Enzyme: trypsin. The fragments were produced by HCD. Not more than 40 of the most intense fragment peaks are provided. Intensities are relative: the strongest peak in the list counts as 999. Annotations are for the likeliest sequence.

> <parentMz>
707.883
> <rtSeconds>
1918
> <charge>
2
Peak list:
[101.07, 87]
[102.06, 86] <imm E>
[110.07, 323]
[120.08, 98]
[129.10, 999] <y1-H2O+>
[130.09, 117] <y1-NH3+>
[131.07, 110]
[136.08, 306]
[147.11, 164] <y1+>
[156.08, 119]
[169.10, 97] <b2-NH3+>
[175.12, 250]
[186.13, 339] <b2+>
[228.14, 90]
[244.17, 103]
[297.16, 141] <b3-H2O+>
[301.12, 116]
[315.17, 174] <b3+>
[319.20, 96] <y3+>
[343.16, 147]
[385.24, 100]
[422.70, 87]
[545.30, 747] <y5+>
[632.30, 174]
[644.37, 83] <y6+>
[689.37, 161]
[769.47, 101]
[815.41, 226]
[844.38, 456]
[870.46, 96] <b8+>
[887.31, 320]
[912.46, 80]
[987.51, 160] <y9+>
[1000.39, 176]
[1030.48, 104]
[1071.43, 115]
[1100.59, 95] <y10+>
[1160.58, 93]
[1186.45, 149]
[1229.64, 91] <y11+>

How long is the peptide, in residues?
It contains 13 residues.

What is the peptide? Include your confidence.
GKELDDLVPETAK (high)